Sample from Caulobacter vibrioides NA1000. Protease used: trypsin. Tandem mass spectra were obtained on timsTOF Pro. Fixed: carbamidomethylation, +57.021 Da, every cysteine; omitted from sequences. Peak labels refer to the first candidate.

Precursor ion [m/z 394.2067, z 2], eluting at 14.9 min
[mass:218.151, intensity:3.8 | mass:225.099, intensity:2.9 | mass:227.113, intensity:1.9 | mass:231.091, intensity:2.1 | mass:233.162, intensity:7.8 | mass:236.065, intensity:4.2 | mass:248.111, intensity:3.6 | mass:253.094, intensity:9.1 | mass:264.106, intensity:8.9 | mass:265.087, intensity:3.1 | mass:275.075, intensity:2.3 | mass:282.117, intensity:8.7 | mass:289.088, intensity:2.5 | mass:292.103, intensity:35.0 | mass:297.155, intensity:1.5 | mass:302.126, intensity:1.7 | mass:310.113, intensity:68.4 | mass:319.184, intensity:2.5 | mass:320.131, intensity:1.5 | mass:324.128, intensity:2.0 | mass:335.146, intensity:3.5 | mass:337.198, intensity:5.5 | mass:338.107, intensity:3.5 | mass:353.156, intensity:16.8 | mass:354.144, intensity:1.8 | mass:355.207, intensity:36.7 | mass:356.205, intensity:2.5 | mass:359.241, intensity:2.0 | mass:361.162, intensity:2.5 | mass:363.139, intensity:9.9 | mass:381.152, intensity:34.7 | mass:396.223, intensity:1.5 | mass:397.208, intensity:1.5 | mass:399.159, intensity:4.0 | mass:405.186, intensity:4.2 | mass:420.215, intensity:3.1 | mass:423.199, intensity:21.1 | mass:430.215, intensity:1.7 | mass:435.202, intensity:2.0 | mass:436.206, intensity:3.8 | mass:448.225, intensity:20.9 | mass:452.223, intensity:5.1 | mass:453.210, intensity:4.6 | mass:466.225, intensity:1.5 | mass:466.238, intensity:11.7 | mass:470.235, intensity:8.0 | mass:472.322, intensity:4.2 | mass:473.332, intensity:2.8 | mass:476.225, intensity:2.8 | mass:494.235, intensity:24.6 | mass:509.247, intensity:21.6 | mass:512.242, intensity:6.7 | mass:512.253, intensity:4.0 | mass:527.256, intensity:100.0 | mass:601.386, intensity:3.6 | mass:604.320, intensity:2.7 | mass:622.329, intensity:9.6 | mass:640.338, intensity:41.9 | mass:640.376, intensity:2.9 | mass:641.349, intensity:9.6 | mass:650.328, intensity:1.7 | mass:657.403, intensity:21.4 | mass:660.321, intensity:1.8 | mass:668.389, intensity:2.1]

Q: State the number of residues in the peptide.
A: A total of 7 residues.

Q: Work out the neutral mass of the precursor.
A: Using (m/z − 1.00728) × 2, the mass is 786.399 Da.

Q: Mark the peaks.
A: 218.151 is y2 | 355.207 is y3 | 470.235 is y4 | 527.256 is y5 | 640.338 is y6 | 337.198 is y3-18 | 452.223 is y4-18 | 453.210 is y4-17 | 509.247 is y5-18 | 622.329 is y6-18 | 233.162 is a2 | 310.113 is int GDH | 324.128 is int DHA | 381.152 is int GDHA | 423.199 is int LGDH

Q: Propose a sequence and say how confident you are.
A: FLGDHAK
Probability: 0.99

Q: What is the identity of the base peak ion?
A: The annotation at m/z 527.256 is y5, which stands for the last 5 residues (GDHAK), charge 1+.

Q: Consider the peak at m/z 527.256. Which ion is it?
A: The ion observed at m/z 527.256 is y5. It represents the last 5 residues (GDHAK), charge 1+.

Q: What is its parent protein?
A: 3-oxoacyl-[acyl-carrier-protein] synthase 2 (CCNA_01750, A0A0H3CA77), residues 335 to 341.

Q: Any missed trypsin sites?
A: No missed sites.